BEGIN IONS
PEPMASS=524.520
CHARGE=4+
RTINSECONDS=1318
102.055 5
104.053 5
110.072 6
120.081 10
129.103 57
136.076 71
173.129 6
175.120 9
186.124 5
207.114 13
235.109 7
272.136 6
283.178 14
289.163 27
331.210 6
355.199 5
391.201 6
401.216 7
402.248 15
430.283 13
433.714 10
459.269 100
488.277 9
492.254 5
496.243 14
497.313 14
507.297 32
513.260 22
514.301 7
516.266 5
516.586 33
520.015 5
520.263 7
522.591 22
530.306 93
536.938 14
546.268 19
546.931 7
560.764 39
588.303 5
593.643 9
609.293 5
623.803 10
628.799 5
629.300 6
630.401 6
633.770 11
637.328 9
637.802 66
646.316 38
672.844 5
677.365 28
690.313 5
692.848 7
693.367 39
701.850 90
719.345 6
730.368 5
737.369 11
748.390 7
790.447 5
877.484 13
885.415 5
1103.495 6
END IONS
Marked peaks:
- y1 +R, 175.120
- y3 +GG, 289.163
- y4 +L, 402.248
- y5 +G, 459.269
- y6 +A, 530.306
- y7 +Y, 693.367
- y10++ +PGK, 488.277
- b7++, 496.243
- b8++ +E, 560.764
- b9++ +P, 609.293
- b10++ +G, 637.802
- b11++ +K, 701.850
- b12+++ +Y, 522.591
- b13+++ +A, 546.268
- y3-NH3, 272.136
- b8-NH3, 1103.495
- b10-H2O++, 628.799
- b11-H2O++, 692.848
- a1, 102.055
- precursor-H2O++++, 520.015
- precursor-NH3++++, 520.263
- GK internal, 186.124
- YA-CO internal, 207.114
- YA internal, 235.109
- PGK internal, 283.178
- imm. F, 120.081
- imm. Y, 136.076
- b10-H2O++ iso1, 629.300
ID: ERSWRFEEPGKYAGLGGR
Estimated confidence: 0.99
Elemental formula: C93H139N29O27; Cleavages seen: 10 of 17; Source protein: Aldehyde:ferredoxin oxidoreductase, tungsten-containing (aor, Q72CV4); Observed mass: 2094.051 Da

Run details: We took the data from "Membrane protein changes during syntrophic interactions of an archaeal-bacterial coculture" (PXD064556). Organisms in this study: Nitratidesulfovibrio vulgaris str. Hildenborough and Methanococcus maripaludis S2. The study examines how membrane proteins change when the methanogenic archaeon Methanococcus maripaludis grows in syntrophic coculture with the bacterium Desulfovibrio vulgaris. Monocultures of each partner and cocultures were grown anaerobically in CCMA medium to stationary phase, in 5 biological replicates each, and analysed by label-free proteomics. Sample conditions: material: whole cells; medium: CCMA medium, anaerobic, 37 °C; time: stationary phase. Digestion protease: trypsin. Instrument: Orbitrap Exploris 480; fragmentation: HCD.